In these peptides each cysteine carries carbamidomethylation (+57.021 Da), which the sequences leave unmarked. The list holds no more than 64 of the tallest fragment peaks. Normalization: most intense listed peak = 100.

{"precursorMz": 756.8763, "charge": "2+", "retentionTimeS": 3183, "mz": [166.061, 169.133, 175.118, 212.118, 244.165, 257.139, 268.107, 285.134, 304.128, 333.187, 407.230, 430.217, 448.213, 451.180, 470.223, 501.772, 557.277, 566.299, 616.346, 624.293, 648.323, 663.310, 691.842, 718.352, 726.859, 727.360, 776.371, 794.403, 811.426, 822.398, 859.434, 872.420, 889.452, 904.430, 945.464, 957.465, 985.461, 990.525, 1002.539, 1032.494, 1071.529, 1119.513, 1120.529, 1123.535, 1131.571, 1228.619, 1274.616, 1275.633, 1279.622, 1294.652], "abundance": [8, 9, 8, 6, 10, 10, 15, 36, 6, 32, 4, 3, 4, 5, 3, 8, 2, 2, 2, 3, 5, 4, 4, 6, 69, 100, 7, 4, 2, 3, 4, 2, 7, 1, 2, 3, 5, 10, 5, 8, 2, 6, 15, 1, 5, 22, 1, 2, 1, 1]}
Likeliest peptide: FHPVSGEVN(-17.03)GVYPK
Conf.: long shot
Identified fragments:
m/z 285.134: b2
m/z 1228.619: y12
m/z 257.139: a2
m/z 244.165: y2
m/z 1032.494: y10
m/z 1131.571: y11
m/z 407.230: y3
m/z 470.223: int. PVSGE
m/z 945.464: y9
m/z 557.277: y11-H2O++

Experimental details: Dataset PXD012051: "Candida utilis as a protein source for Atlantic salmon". The biological source of the sample is Salmo salar. Conditions of this sample: material: blood plasma. Peptides were produced with trypsin as the protease. The spectra were recorded on Q Exactive.